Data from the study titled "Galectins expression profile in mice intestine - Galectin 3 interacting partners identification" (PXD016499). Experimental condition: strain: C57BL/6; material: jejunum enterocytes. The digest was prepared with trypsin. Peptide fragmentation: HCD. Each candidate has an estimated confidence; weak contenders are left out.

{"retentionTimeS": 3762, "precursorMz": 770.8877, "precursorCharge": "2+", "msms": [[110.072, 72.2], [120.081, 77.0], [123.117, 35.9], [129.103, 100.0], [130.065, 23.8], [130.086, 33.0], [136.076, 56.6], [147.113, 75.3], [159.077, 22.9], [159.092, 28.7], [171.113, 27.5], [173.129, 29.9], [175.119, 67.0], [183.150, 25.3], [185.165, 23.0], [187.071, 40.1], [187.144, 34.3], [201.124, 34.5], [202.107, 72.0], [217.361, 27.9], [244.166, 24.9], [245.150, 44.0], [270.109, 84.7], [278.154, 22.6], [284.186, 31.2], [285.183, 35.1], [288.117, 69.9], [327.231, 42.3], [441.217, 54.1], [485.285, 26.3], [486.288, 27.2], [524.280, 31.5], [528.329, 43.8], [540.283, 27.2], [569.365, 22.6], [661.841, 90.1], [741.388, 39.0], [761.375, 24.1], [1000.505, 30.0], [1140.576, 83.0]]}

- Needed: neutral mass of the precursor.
  The calculation (m/z − 1.00728) × 2 returns 1539.761 Da.

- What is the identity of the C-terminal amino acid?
  Lysine [K].

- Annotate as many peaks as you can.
  147.113: y1 +K, 278.154: y2 +M, 441.217: y3 +Y, 540.283: y4 +V, 1140.576: y10, 187.071: b2 +DA, 288.117: b3 +T, 129.103: y1-H2O, 130.086: y1-NH3, 270.109: b3-H2O, 159.077: a2, 136.076: immonium Y

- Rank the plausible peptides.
  DATLGSQQSLVYMK, probability 0.99

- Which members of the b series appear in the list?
  b2 and b3.

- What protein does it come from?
  Protein cordon-bleu (Cobl, Q5NBX1), residues 42 to 55.

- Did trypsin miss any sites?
  No missed cleavages.

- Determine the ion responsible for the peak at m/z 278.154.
  m/z: 278.154 | Ion: y2 | Description: the last 2 residues (MK), charge 1+